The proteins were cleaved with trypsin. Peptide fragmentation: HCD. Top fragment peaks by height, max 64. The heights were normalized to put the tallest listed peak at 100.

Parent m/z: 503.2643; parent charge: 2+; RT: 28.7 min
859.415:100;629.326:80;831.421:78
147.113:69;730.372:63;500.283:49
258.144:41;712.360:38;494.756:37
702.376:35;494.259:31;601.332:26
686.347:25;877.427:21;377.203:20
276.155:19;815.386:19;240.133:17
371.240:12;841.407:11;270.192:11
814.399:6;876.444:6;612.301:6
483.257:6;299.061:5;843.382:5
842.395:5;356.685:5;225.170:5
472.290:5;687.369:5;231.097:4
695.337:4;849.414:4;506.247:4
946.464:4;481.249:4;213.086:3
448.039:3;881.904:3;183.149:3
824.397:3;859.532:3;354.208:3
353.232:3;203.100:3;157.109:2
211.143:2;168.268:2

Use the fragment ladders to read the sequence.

Precursor m/z 503.2643, charge 2+, neutral mass 1004.514 Da.

y ions, from the C-terminus, starting at water plus a proton (19.018):
y1 147.113: +128.095 = K
y2 276.155: +129.042 = E
y3 377.203: +101.048 = T
y4 506.247: +129.044 = E
y(n) 849.414: +343.167 = an unread stretch
From the end of the y ladder to the whole peptide (MH+): 156.11 = R

Stepping through the b ions from the N-terminus, beginning from a proton (1.007):
b2 270.192: +269.185 = possibly L/I + R
b3 371.240: +101.048 = T
b4 500.283: +129.043 = E
b5 629.326: +129.043 = E
b6 730.372: +101.046 = T
b7 859.415: +129.043 = E
Mass difference, last b ion to MH+ minus H2O: 128.10 = K

Given the precursor mass, the b ion at 270.192 and the y ion at 849.414 break bonds that are 113.08 apart: L/I

The peptide that matches is RLTEETEK, with a calculated mass of 1004.514 Da. These steps cannot tell L from I.

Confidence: 0.99
Peaks accounted for:
147.113	y1
213.086	int(TE-H2O)
231.097	int(TE)
258.144	y2-H2O
270.192	b2
276.155	y2
353.232	b3-H2O
356.685	b6-H2O(2+)
371.240	b3
377.203	y3
472.290	a4
483.257	b4-NH3
494.259	p-H2O(2+)
494.756	p-NH3(2+)
500.283	b4
506.247	y4
601.332	a5
612.301	b5-NH3
629.326	b5
702.376	a6
712.360	b6-H2O
730.372	b6
831.421	a7
841.407	b7-H2O
842.395	b7-NH3
849.414	y7
859.415	b7